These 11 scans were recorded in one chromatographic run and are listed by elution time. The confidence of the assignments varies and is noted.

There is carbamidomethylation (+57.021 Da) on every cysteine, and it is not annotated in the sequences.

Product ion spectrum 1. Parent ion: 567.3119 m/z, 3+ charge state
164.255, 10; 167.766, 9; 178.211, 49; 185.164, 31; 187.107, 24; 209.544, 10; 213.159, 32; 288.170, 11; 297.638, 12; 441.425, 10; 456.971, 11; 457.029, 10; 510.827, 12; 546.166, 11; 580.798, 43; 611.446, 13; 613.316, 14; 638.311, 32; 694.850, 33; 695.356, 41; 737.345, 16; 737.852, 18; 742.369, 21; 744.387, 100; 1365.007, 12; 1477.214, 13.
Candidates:
- IVVIDSNRVGWAASGR (very likely, 90%)
Calculated mass: 1698.9166 Da
Annotated peaks: 744.387 [y14^2]; 580.798 [y11^2]; 695.356 [y13^2 isotope]; 694.850 [y13^2]; 213.159 [b2]; 638.311 [y12^2]; 185.164 [a2]

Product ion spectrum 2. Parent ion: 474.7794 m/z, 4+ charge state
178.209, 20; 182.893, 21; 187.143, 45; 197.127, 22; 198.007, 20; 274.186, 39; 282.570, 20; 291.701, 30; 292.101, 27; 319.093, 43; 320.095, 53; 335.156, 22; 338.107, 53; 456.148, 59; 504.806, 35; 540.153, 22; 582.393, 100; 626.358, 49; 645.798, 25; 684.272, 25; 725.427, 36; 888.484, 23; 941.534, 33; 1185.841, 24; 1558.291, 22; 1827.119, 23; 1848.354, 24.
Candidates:
- VRVDGVVYPLTDPPKLK (very likely, 90%)
Calculated mass: 1895.0880 Da
Annotated peaks: 582.393 [y5]; 626.358 [b6]; 725.427 [b7]; 504.806 [y9^2]; 291.701 [y5^2]; 888.484 [b8]

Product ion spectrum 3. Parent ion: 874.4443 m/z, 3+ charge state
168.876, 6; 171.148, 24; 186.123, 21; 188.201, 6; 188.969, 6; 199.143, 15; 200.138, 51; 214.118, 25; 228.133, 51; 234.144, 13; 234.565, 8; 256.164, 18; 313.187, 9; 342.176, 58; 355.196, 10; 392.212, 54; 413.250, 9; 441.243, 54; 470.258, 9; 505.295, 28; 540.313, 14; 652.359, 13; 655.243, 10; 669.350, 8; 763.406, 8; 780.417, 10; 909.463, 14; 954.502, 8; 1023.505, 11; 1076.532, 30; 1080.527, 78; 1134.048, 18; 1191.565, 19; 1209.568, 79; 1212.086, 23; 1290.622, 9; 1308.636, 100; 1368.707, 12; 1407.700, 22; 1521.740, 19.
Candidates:
- VVGVDPTTNEEITAQNGRYGPYLK (toss-up, 60%)
Annotated peaks: 1076.532 [y19^2]; 171.148 [a2]; 1212.086 [y22^2]; 256.164 [b3]; 1134.048 [y20^2]; 199.143 [b2]; 470.258 [b5]

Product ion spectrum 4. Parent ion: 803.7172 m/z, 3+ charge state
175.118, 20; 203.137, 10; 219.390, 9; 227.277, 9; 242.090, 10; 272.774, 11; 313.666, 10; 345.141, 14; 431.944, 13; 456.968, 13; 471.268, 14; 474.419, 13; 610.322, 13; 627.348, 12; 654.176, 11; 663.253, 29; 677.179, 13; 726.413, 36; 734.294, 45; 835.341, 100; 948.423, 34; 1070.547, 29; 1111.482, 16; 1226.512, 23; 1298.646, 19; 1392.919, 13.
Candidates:
- KVENGVVTDQIDYLTADEEDR (near certain, 99%)
Calculated mass: 2408.1343 Da
Annotated peaks: 835.341 [y7]; 734.294 [y6]; 726.413 [b7]; 948.423 [y8]; 1070.547 [b10]; 663.253 [y5]; 1226.512 [y10]; 175.118 [y1]; 1298.646 [b12]; 1111.482 [y9]; 345.141 [internal TDQ]; 610.322 [b6-NH3]; 627.348 [b6]

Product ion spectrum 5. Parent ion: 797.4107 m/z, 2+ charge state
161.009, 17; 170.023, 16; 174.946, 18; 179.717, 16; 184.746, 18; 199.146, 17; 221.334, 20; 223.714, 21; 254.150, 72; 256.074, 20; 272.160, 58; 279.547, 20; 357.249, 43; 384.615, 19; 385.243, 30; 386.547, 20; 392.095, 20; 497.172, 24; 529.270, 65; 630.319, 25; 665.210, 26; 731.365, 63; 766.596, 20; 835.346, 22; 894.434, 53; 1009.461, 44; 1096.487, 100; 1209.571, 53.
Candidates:
- LSALLSDYTTPAEGR (near certain, 99%)
Calculated mass: 1592.8046 Da
Annotated peaks: 1096.487 [y10]; 254.150 [b3-H2O]; 529.270 [y5]; 731.365 [y7]; 272.160 [b3]; 1209.571 [y11]; 894.434 [y8]; 1009.461 [y9]; 357.249 [a4]; 385.243 [b4]; 630.319 [y6]

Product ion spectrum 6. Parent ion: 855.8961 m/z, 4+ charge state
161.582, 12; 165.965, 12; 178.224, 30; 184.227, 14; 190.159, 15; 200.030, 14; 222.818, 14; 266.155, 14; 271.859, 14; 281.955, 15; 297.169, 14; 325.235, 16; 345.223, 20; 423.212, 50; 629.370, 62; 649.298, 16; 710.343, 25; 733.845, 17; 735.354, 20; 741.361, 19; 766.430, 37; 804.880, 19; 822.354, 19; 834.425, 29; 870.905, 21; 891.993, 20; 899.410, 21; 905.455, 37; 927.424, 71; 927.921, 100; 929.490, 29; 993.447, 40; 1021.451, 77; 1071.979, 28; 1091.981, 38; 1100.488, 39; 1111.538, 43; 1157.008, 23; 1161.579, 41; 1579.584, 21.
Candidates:
- WVHPSQVASTQGTGMGGMTSMQTMYHGNLLGR (very likely, 90%)
Calculated mass: 3419.5632 Da
Annotated peaks: 927.921 [y17^2 isotope]; 1021.451 [y19^2]; 927.424 [y17^2]; 629.370 [y6]; 423.212 [b3]; 1161.579 [y10]; 1100.488 [y21^2]; 1091.981 [y21-NH3^2]; 905.455 [b8]; 766.430 [y7]; 929.490 [y8]; 834.425 [b7]; 1071.979 [y20^2]; 735.354 [b6]; 345.223 [y3]; 804.880 [y14^2]

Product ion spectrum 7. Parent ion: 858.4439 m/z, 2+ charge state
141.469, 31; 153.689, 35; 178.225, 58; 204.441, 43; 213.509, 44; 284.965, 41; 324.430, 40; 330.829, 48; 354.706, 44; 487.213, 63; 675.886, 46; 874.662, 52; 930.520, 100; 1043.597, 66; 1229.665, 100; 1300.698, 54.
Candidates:
- ATADGAGELVDTDLVLR (very likely, 90%)
Calculated mass: 1714.8737 Da
Annotated peaks: 1229.665 [y11]; 930.520 [y8]; 1043.597 [y9]; 487.213 [b6]; 1300.698 [y12]

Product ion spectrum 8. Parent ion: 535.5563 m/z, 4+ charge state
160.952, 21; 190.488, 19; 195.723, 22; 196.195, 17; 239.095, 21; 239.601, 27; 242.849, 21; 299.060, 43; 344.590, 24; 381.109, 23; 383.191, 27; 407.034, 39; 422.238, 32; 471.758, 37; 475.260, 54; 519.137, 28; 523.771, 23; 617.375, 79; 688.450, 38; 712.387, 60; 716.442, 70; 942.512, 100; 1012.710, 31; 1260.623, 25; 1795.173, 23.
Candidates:
- RSFILVPGIDVPFHSSVLR (toss-up, 60%)
Annotated peaks: 942.512 [y8]; 617.375 [b5]; 716.442 [b6]; 712.387 [y13^2]; 475.260 [y13^3]; 688.450 [a6]; 471.758 [y8^2]; 383.191 [internal PGID]

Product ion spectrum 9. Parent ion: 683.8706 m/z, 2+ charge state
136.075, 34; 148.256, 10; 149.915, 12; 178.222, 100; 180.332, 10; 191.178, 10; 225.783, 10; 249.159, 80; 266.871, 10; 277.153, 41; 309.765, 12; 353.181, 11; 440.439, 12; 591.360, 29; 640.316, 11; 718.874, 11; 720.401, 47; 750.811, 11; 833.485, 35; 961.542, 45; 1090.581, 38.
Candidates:
- YLEQLEFGLVR (near certain, 99%)
Calculated mass: 1365.7293 Da
Annotated peaks: 249.159 [a2]; 720.401 [y6]; 961.542 [y8]; 277.153 [b2]; 1090.581 [y9]; 833.485 [y7]; 136.075 [immonium Y]; 591.360 [y5]

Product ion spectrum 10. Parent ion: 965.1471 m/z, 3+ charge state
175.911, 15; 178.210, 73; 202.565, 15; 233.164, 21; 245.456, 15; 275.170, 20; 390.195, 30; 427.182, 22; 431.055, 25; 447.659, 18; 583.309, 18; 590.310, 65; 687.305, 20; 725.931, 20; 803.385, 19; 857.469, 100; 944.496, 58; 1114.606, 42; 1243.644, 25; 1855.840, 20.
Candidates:
- QFLGQM(+15.99)DKPDVDFIEGLSPAVSIDQK (very likely, 90%)
Calculated mass: 2892.4215 Da
Annotated peaks: 857.469 [y8]; 590.310 [y5]; 944.496 [y9]; 1114.606 [y11]; 390.195 [y3]; 1243.644 [y12]; 427.182 [internal PDVD]; 275.170 [y2]; 687.305 [b12-NH3^2]; 583.309 [internal PAVSID]

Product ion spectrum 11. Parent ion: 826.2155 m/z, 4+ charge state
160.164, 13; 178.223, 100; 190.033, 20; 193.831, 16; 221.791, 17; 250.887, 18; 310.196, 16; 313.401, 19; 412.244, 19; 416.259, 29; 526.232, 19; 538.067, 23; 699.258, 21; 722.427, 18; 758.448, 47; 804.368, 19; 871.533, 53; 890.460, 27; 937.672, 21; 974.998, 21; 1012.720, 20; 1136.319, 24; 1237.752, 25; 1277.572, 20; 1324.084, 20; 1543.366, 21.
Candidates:
- ALAAEEPVPSDKQLTSAAVSVPGVLLTQIAAVR (toss-up, 60%)
Annotated peaks: 871.533 [y8]; 758.448 [y7]; 416.259 [y4]; 890.460 [b18^2]; 1237.752 [y12]; 974.998 [b20-NH3^2]

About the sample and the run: The origin of the sample is Mycolicibacterium smegmatis. Experimental condition: material: cells; genotype: ApeB-FLAG; treatment: anhydrotetracycline induction; dose: 10 ng/mL anhydrotetracycline; time: exponential phase (6 h); medium: Middlebrook 7H9 with 0.2% glycerol and 0.05% Tween 80; extract: anti-FLAG immunoprecipitation eluate. Peptides were produced with trypsin as the protease. Which instrument and fragmentation? Orbitrap Fusion Lumos and HCD.